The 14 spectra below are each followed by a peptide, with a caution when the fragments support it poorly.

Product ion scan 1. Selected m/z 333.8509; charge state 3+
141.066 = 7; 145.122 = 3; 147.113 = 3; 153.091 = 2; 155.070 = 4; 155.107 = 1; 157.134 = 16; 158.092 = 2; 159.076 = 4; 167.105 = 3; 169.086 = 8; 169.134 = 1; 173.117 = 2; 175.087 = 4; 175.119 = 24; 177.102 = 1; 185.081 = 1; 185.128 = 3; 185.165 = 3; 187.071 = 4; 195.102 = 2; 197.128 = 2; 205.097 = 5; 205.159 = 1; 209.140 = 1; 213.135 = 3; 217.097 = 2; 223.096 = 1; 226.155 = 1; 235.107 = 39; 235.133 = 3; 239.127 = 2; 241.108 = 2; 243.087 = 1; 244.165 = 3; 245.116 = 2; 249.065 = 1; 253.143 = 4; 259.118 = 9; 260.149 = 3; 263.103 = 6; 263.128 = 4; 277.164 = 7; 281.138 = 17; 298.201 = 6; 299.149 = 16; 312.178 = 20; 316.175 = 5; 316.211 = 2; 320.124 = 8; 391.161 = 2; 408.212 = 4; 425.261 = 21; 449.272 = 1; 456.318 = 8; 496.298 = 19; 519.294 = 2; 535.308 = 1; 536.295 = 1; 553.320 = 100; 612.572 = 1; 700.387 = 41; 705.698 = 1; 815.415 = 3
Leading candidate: LADFGALHR
Confidence in the match: 0.99
Ion assignments: 157.134 [a(2)], 158.092 [y(1)-NH3], 159.076 [int(AD-CO)], 175.119 [y(1)], 177.102 [int(FG-CO)], 185.128 [b(2)], 187.071 [int(AD)], 205.097 [int(FG)], 213.135 [y(3)++], 235.107 [int(DF-CO)], 263.103 [int(DF)], 277.164 [y(5)++], 312.178 [y(2)], 320.124 [int(DFG)], 391.161 [int(ADFG)], 408.212 [y(7)++], 425.261 [y(3)], 496.298 [y(4)], 536.295 [y(5)-NH3], 553.320 [y(5)], 700.387 [y(6)], 815.415 [y(7)]

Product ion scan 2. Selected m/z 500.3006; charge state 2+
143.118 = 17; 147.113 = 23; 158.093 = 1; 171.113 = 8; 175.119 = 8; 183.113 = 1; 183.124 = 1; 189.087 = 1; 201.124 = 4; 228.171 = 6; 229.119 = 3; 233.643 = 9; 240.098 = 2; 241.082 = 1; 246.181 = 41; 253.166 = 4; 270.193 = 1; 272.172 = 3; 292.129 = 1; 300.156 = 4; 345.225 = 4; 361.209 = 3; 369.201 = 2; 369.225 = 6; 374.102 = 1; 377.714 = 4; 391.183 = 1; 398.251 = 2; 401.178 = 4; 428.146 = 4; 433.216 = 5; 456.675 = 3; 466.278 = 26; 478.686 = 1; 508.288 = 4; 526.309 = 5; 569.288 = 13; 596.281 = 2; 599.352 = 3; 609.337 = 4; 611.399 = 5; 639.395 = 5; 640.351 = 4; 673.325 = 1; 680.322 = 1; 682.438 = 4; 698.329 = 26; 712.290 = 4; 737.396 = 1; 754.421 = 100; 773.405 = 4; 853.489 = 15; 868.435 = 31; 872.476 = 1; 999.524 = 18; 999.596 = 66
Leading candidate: LRQQIDVK
Confidence in the match: 0.99
Ion assignments: 147.113 [y(1)], 228.171 [y(2)-H2O], 246.181 [y(2)], 253.166 [b(2)-NH3], 270.193 [b(2)], 361.209 [y(3)], 369.201 [b(6)-NH3++], 377.714 [b(6)++], 398.251 [b(3)], 526.309 [b(4)], 611.399 [a(5)], 639.395 [b(5)], 737.396 [b(6)-NH3], 754.421 [b(6)], 853.489 [b(7)], 999.596 [precursor]

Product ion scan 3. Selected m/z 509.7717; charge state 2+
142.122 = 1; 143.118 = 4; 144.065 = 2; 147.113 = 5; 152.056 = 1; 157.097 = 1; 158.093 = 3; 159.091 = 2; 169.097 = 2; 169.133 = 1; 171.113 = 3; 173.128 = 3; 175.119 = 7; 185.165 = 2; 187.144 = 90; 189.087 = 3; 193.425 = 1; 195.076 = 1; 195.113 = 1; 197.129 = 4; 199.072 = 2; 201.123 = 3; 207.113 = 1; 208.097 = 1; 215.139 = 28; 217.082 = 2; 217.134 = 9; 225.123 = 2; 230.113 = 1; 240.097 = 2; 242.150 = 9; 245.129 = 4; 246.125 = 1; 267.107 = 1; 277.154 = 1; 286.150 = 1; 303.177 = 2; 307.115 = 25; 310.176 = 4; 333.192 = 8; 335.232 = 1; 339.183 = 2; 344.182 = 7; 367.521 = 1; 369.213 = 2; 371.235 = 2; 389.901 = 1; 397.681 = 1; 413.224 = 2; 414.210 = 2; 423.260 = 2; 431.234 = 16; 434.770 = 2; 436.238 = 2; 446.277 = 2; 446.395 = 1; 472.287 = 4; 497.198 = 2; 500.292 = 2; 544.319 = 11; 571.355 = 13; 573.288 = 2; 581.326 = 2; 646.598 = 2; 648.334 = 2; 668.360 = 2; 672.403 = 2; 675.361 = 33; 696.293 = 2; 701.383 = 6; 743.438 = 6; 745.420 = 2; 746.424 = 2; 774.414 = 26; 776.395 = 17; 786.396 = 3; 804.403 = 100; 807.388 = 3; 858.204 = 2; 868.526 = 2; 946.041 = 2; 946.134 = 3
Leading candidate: TLEMLQQR
Confidence in the match: 0.99
Ion assignments: 158.093 [y(1)-NH3], 175.119 [y(1)], 187.144 [a(2)], 197.129 [b(2)-H2O], 215.139 [b(2)], 242.150 [int(LQ)], 286.150 [y(2)-NH3], 303.177 [y(2)], 344.182 [b(3)], 413.224 [y(3)-H2O], 414.210 [y(3)-NH3], 431.234 [y(3)], 544.319 [y(4)], 675.361 [y(5)], 786.396 [y(6)-H2O], 804.403 [y(6)]

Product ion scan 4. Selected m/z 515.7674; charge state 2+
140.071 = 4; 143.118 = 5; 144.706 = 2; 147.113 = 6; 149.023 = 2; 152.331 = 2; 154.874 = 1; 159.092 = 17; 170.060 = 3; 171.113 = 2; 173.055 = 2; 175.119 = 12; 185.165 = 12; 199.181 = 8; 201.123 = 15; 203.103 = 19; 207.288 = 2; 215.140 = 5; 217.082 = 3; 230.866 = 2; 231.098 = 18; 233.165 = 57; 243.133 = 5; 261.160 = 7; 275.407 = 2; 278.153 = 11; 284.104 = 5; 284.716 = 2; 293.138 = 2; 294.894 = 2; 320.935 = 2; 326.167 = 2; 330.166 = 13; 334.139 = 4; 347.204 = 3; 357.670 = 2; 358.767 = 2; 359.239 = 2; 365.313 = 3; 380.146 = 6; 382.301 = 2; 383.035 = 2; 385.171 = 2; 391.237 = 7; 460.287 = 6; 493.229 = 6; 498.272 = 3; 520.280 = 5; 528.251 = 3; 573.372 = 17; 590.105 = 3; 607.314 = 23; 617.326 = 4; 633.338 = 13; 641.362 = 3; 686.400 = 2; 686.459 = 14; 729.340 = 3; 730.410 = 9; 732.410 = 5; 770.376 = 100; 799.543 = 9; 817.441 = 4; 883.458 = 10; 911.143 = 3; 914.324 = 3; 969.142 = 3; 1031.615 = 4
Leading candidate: FLYSELMK
Confidence in the match: 0.99
Ion assignments: 147.113 [y(1)], 215.140 [int(EL-CO)], 217.082 [int(SE)], 233.165 [a(2)], 243.133 [int(EL)], 261.160 [b(2)], 278.153 [y(2)], 330.166 [int(SEL)], 380.146 [int(YSE)], 391.237 [y(3)], 493.229 [int(LYSE)], 520.280 [y(4)], 607.314 [y(5)], 770.376 [y(6)], 883.458 [y(7)]

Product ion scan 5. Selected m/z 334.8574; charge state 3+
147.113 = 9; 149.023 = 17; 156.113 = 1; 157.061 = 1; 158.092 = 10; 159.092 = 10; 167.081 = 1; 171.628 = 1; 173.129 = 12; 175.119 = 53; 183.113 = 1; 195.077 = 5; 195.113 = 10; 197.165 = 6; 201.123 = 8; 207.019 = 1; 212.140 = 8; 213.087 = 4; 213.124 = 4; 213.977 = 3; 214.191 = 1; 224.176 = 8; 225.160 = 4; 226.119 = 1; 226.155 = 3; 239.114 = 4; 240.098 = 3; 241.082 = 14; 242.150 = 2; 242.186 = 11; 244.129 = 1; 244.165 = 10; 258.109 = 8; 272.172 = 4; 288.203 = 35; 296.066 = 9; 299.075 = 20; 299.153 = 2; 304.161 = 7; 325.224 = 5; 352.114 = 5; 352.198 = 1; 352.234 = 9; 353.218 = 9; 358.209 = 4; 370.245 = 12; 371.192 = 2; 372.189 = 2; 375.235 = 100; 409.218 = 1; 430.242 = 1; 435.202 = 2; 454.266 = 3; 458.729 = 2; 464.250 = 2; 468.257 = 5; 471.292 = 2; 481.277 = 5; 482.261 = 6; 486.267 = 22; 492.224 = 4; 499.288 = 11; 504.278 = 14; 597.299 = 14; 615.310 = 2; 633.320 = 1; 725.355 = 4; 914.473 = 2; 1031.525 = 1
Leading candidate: KIQEESLR
Confidence in the match: 0.99
Ion assignments: 158.092 [y(1)-NH3], 173.129 [int(SL-CO)], 175.119 [y(1)], 183.113 [int(SL-H2O)], 201.123 [int(SL)], 214.191 [a(2)], 224.176 [b(2)-H2O], 225.160 [b(2)-NH3], 240.098 [int(QE-H2O)], 242.150 [int(IQ)], 242.186 [b(2)], 244.129 [y(4)-NH3++], 258.109 [int(QE)], 288.203 [y(2)], 352.234 [b(3)-H2O], 353.218 [b(3)-NH3], 358.209 [y(3)-NH3], 370.245 [b(3)], 371.192 [int(IQE)], 372.189 [y(6)-H2O++], 375.235 [y(3)], 471.292 [a(4)], 481.277 [b(4)-H2O], 482.261 [b(4)-NH3], 486.267 [y(4)-H2O], 499.288 [b(4)], 504.278 [y(4)], 615.310 [y(5)-H2O], 633.320 [y(5)]

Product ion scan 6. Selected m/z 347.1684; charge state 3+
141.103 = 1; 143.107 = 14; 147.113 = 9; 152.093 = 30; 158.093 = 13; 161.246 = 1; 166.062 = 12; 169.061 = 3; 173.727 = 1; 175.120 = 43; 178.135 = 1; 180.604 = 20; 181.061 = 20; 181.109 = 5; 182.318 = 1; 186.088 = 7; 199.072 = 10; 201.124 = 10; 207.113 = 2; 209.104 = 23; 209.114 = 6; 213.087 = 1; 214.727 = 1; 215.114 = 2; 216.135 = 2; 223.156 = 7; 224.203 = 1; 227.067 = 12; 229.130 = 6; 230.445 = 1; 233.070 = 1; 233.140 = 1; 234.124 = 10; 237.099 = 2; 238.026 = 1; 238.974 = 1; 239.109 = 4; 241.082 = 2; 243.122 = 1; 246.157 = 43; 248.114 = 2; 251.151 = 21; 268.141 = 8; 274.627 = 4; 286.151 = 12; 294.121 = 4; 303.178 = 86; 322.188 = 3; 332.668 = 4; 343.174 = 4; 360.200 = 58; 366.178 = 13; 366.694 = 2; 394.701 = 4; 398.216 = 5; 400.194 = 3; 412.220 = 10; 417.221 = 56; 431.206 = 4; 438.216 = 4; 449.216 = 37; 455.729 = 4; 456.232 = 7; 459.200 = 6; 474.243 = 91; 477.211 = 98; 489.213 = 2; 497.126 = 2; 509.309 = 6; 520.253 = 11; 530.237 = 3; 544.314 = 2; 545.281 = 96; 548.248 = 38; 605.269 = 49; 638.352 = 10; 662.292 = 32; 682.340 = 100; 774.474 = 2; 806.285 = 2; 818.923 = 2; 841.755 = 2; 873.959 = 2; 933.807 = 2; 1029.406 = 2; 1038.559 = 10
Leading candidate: EDIHAGGGGAR
Confidence in the match: 0.99
Ion assignments: 152.093 [y(3)++], 158.093 [y(1)-NH3], 175.120 [y(1)], 180.604 [y(4)++], 181.109 [int(HA-CO)], 186.088 [int(AGG)], 209.104 [int(HA)], 209.114 [y(5)++], 223.156 [int(IH-CO)], 227.067 [b(2)-H2O], 229.130 [y(2)-NH3], 239.109 [b(4)-H2O++], 246.157 [y(2)], 248.114 [b(4)++], 251.151 [int(IH)], 274.627 [b(5)-H2O++], 286.151 [y(3)-NH3], 303.178 [y(3)], 322.188 [int(IHA)], 343.174 [y(4)-NH3], 360.200 [y(4)], 366.178 [int(DIH)], 398.216 [y(9)++], 400.194 [y(5)-NH3], 417.221 [y(5)], 455.729 [y(10)++], 474.243 [y(6)], 477.211 [b(4)-H2O], 520.253 [precursor++], 545.281 [y(7)], 548.248 [b(5)-H2O], 605.269 [b(6)-H2O], 662.292 [b(7)-H2O], 682.340 [y(8)]

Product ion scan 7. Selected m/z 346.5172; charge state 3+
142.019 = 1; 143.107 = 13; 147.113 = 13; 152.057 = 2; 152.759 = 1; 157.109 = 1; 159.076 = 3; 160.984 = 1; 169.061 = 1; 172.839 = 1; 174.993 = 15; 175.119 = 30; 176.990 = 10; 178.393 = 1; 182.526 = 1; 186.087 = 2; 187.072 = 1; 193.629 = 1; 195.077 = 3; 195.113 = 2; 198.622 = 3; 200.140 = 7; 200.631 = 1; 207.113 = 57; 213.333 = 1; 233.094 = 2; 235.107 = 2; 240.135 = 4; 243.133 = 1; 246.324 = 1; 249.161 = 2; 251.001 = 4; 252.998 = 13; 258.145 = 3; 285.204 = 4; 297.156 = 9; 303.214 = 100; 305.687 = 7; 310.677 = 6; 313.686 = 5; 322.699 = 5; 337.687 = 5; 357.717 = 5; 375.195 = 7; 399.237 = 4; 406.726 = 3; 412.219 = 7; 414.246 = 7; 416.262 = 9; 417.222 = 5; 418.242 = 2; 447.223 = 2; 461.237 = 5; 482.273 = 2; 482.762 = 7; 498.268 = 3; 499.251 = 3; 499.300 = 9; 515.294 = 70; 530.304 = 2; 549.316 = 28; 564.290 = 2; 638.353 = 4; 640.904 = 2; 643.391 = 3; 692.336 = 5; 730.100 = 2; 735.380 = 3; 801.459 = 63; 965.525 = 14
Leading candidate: none found

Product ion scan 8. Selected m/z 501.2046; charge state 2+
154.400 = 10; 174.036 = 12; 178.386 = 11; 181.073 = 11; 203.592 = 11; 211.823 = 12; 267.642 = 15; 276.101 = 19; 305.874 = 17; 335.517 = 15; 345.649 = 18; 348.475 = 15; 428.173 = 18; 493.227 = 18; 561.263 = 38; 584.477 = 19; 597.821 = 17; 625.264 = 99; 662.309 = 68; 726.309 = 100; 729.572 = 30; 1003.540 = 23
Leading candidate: GAM(ox)TSSM(ox)ER
Confidence in the match: 0.90
Ion assignments: 276.101 [b(3)], 428.173 [y(7)-H2O++], 561.263 [y(5)-CH4SO], 625.264 [y(5)], 662.309 [y(6)-CH4SO], 726.309 [y(6)]

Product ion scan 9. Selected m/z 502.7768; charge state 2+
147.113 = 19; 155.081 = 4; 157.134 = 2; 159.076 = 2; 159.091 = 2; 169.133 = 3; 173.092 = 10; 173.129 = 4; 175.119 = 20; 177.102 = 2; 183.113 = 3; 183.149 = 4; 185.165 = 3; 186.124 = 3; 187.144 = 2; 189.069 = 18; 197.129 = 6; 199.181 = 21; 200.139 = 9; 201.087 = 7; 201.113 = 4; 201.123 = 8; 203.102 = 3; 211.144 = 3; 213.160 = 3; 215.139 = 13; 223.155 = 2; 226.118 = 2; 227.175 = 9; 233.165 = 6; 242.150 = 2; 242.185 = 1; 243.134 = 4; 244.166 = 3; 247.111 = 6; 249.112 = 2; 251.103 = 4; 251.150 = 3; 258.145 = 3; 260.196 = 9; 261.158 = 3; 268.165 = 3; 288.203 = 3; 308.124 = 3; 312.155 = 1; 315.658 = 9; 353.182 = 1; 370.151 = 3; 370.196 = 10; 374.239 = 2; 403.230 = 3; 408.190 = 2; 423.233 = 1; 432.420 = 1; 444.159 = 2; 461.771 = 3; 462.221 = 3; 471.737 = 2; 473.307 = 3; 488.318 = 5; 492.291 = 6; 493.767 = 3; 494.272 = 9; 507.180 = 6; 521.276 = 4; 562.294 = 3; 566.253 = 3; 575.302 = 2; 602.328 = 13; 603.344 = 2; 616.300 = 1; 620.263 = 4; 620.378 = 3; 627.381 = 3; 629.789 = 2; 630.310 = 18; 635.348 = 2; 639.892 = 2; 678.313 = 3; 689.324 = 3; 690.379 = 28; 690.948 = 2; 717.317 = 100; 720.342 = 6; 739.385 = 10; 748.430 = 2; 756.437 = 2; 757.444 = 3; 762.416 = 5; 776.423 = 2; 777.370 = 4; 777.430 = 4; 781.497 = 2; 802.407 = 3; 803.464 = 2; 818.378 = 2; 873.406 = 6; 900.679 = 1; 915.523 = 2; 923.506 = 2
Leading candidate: EILQIM(ox)NK
Confidence in the match: 0.90
Ion assignments: 147.113 [y(1)], 215.139 [a(2)], 243.134 [b(2)], 261.158 [y(2)], 408.190 [y(3)], 493.767 [precursor-H2O++], 521.276 [y(4)], 762.416 [y(6)]

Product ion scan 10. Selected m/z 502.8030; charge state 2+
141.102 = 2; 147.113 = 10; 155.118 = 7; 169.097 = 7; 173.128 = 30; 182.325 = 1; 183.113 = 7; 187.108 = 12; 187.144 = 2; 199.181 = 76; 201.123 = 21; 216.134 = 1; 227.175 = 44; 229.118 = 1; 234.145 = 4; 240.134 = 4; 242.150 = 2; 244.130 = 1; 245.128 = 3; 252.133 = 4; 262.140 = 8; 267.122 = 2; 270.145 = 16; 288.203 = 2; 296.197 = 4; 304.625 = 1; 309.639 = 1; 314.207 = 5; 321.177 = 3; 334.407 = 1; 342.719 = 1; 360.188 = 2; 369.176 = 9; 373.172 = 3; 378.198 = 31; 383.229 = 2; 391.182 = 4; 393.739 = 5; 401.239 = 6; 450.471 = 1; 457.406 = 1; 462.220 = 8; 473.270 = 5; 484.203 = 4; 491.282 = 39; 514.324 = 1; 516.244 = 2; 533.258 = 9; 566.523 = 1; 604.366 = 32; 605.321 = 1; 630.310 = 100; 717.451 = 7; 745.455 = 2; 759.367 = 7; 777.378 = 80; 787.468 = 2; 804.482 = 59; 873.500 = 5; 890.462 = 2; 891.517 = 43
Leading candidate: LSSLIIGSSK
Confidence in the match: 0.99
Ion assignments: 147.113 [y(1)], 173.128 [a(2)], 183.113 [b(2)-H2O], 199.181 [int(LI-CO)], 201.123 [b(2)], 216.134 [y(2)-H2O], 227.175 [int(LI)], 234.145 [y(2)], 270.145 [b(3)-H2O], 296.197 [int(SLI-H2O)], 314.207 [int(SLI)], 321.177 [y(3)], 360.188 [y(4)-H2O], 378.198 [y(4)], 383.229 [b(4)-H2O], 393.739 [y(8)-H2O++], 401.239 [b(4)], 473.270 [y(5)-H2O], 491.282 [y(5)], 514.324 [b(5)], 604.366 [y(6)], 717.451 [y(7)], 804.482 [y(8)], 873.500 [y(9)-H2O], 891.517 [y(9)]

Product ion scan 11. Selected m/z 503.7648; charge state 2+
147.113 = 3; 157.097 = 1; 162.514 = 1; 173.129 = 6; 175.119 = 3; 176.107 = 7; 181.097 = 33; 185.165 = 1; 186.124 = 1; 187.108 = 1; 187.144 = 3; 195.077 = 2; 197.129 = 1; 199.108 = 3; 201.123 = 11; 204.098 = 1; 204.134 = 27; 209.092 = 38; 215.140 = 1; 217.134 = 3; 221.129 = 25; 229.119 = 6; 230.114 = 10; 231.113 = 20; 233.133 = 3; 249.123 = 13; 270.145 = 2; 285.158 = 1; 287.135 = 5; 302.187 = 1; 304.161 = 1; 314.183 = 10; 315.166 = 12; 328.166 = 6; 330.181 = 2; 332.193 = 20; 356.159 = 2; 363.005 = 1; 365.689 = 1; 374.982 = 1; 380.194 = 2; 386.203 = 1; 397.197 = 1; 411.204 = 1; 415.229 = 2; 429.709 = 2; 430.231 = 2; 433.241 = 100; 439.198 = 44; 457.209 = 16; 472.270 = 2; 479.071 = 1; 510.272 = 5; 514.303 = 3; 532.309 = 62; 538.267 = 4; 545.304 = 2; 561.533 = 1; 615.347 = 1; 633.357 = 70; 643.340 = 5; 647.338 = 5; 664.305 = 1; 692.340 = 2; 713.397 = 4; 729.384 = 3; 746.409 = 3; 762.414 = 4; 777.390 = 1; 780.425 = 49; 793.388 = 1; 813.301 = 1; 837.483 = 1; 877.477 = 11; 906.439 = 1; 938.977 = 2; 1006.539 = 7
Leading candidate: EPFTVTQGK
Confidence in the match: 0.99
Ion assignments: 147.113 [y(1)], 173.129 [int(TV-CO)], 186.124 [y(2)-H2O], 187.108 [y(2)-NH3], 199.108 [a(2)], 201.123 [int(TV)], 204.134 [y(2)], 209.092 [b(2)-H2O], 221.129 [int(FT-CO)], 230.114 [int(TQ)], 231.113 [int(FT-H2O)], 249.123 [int(FT)], 287.135 [int(TQG)], 314.183 [y(3)-H2O], 315.166 [y(3)-NH3], 332.193 [y(3)], 356.159 [b(3)-H2O], 386.203 [int(VTQG)], 415.229 [y(4)-H2O], 430.231 [int(TVTQ)], 433.241 [y(4)], 457.209 [b(4)-H2O], 514.303 [y(5)-H2O], 532.309 [y(5)], 615.347 [y(6)-H2O], 633.357 [y(6)], 762.414 [y(7)-H2O], 780.425 [y(7)], 877.477 [y(8)]

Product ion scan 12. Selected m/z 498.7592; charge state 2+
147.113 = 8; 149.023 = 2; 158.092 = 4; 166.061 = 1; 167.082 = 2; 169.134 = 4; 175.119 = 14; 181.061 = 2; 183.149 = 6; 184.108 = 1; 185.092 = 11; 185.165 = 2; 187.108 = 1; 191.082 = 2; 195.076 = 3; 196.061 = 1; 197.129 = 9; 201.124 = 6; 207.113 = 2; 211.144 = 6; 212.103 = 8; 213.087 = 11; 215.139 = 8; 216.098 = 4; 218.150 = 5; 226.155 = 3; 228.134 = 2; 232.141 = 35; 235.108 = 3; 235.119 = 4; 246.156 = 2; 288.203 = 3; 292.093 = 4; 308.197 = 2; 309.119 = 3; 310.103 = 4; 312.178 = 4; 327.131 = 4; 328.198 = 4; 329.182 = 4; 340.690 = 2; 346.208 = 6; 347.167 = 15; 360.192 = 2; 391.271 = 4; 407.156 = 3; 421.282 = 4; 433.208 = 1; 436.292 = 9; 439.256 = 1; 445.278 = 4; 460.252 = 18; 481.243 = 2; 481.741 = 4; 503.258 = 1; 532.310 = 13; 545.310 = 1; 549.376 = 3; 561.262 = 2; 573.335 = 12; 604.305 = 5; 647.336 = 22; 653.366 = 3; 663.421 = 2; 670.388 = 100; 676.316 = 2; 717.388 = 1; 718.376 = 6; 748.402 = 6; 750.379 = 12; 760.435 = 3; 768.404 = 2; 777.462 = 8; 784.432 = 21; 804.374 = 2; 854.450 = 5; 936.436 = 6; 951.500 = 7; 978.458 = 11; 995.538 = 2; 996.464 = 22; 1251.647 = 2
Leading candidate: DPNPIIDGR
Confidence in the match: 0.99
Ion assignments: 158.092 [y(1)-NH3], 175.119 [y(1)], 183.149 [int(PI-CO)], 184.108 [int(PN-CO)], 185.092 [a(2)], 195.076 [b(2)-H2O], 211.144 [int(PI)], 212.103 [int(PN)], 213.087 [b(2)], 232.141 [y(2)], 309.119 [b(3)-H2O], 310.103 [b(3)-NH3], 327.131 [b(3)], 347.167 [y(3)], 407.156 [b(4)-NH3], 439.256 [int(PIID)], 460.252 [y(4)], 573.335 [y(5)], 653.366 [y(6)-NH3], 670.388 [y(6)], 784.432 [y(7)]

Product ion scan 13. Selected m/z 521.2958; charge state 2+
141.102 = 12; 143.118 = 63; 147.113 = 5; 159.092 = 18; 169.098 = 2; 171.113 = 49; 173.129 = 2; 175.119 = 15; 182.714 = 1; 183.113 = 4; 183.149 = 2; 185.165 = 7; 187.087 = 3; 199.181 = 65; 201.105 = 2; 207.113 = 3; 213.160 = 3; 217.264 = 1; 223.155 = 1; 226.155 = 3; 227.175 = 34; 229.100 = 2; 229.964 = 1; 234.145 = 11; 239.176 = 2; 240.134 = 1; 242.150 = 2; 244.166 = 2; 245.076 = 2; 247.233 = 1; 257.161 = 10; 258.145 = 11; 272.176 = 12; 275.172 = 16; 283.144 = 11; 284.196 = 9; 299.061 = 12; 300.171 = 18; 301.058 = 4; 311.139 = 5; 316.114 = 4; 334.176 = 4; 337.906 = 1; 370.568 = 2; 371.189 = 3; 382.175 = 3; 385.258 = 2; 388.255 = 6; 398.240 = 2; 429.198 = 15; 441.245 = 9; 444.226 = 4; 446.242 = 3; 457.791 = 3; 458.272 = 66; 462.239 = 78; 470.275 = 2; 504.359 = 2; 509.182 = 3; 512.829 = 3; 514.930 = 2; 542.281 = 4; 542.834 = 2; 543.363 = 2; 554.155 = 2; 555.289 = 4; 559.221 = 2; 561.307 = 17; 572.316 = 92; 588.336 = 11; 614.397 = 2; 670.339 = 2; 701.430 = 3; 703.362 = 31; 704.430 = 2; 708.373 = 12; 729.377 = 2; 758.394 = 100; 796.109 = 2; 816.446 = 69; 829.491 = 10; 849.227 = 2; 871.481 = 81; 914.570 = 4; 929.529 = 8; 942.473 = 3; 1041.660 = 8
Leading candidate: AVLWNPSVR
Confidence in the match: 0.99
Ion assignments: 143.118 [a(2)], 159.092 [immonium W], 171.113 [b(2)], 175.119 [y(1)], 185.165 [int(VL-CO)], 213.160 [int(VL)], 257.161 [y(2)-NH3], 272.176 [int(LW-CO)], 284.196 [b(3)], 300.171 [int(LW)], 371.189 [y(6)-NH3++], 441.245 [y(4)-NH3], 458.272 [y(4)], 470.275 [b(4)], 555.289 [y(5)-NH3], 572.316 [y(5)], 758.394 [y(6)], 871.481 [y(7)]

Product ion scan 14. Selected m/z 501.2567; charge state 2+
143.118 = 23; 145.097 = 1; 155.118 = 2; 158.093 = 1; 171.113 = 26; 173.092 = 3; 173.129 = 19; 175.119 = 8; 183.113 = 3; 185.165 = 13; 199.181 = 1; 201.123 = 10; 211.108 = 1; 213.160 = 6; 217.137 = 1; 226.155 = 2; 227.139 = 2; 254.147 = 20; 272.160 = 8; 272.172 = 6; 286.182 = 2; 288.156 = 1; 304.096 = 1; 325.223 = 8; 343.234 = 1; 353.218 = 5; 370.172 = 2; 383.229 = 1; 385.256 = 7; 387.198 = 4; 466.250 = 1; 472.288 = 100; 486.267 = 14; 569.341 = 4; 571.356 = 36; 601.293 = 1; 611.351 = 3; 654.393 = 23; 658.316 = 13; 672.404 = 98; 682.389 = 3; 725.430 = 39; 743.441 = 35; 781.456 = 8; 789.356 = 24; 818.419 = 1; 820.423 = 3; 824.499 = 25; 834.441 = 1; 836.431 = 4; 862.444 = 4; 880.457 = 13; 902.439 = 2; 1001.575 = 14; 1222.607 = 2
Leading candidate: VLMGDVPDR
Confidence in the match: 0.90
Ion assignments: 158.093 [y(1)-NH3], 175.119 [y(1)], 185.165 [a(2)], 213.160 [b(2)], 370.172 [y(3)-NH3], 387.198 [y(3)], 486.267 [y(4)], 601.293 [y(5)], 658.316 [y(6)], 789.356 [y(7)], 902.439 [y(8)]

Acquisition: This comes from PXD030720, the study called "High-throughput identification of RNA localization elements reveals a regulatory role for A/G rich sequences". The sample analysed here came from Mus musculus. Protease for the digest: trypsin. The spectra were recorded on Q Exactive HF. The peak lists were processed by MaxQuant, which moves fragments of known charge to their 1+ m/z.